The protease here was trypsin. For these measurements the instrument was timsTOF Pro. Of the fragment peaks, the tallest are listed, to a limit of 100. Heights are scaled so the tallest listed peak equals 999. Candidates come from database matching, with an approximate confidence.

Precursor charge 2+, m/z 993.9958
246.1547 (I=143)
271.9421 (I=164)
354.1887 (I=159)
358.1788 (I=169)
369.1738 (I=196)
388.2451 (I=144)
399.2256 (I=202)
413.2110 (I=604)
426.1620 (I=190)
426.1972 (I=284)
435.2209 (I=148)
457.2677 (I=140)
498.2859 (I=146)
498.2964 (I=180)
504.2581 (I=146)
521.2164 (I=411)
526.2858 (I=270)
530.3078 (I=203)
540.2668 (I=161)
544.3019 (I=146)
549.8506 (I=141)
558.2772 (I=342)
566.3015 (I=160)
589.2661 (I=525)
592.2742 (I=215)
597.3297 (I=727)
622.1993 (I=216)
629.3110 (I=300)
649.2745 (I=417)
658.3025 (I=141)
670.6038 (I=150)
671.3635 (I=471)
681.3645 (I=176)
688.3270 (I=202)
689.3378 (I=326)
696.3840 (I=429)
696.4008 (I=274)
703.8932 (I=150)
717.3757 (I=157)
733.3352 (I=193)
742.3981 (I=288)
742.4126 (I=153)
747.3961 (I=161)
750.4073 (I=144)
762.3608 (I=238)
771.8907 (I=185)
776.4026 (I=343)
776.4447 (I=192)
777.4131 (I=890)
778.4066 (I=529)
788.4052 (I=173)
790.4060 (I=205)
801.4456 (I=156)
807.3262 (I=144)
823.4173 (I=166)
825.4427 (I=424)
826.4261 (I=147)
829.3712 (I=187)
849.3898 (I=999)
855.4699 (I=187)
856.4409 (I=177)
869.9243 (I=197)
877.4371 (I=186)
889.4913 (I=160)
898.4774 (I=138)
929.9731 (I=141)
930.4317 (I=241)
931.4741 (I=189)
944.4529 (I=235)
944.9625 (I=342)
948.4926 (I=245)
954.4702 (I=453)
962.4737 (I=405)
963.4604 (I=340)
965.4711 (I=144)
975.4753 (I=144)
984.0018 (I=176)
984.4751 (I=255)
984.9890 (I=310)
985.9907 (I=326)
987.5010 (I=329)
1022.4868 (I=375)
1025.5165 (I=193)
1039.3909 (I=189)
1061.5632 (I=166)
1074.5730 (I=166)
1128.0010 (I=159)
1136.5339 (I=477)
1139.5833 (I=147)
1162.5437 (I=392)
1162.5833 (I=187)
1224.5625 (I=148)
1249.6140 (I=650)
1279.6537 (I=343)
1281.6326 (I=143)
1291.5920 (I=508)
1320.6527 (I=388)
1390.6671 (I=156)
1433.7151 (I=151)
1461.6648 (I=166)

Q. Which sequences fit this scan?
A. VPTDLAVEEALSLQDGC[Propionamide]R 99%

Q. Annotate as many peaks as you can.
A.
521.2164 y4
649.2745 y5
762.3608 y6
849.3898 y7
962.4737 y8
1162.5437 y10
1291.5920 y11
1390.6671 y12
944.4529 y17(2+)
413.2110 b4
526.2858 b5
597.3297 b6
696.4008 b7
825.4427 b8
954.4702 b9
1025.5165 b10
498.2964 a5
984.9890 p-H2O(2+)
399.2256 int DLAV
944.9625 y17(2+) 13C